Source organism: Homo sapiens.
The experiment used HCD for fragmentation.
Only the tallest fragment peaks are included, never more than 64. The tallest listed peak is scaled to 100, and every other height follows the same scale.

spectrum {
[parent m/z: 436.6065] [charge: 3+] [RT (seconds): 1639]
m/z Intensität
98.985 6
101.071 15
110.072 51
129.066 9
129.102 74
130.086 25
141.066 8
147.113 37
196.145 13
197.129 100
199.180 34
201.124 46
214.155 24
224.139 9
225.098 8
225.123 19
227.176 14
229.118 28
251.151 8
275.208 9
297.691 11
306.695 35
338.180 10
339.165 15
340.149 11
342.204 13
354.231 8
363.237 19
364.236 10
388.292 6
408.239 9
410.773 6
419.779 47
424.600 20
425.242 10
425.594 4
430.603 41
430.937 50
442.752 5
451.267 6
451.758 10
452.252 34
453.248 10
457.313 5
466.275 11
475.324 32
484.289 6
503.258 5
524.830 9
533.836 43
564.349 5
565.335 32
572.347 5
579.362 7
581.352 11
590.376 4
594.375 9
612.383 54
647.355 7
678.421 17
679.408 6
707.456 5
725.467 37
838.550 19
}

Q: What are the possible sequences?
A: QLDIIIHSLKK - 99%

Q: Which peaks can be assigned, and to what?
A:
147.113 y1 +K
275.208 y2 +K
388.292 y3 +L
475.324 y4 +S
612.383 y5 +H
306.695 y5^2
725.467 y6 +I
363.237 y6^2
838.550 y7 +I
419.779 y7^2
533.836 y9^2 +DI
590.376 y10^2 +L
581.352 b10^2
129.102 y1-H2O
130.086 y1-NH3
457.313 y4-H2O
594.375 y5-H2O
297.691 y5-H2O^2
707.456 y6-H2O
354.231 y6-H2O^2
410.773 y7-H2O^2
524.830 y9-H2O^2
224.139 b2-H2O
225.123 b2-NH3
339.165 b3-H2O
340.149 b3-NH3
452.252 b4-H2O
565.335 b5-H2O
678.421 b6-H2O
679.408 b6-NH3
408.239 b7-H2O^2
451.758 b8-H2O^2
572.347 b10-H2O^2
101.071 a1
214.155 a2
430.603 precursor-H2O^3
199.180 internal-II-CO
201.124 internal-SL
225.098 internal-HS
227.176 internal-II
229.118 internal-LD
251.151 internal-IH
338.180 internal-IHS
342.204 internal-LDI
364.236 internal-IIH
451.267 internal-IIHS
466.275 internal-HSLK
110.072 imm. H
430.937 precursor-H2O^3 M+1

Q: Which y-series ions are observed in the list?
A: y1, y2, y3, y4, y5, y6, y7, y9 and y10.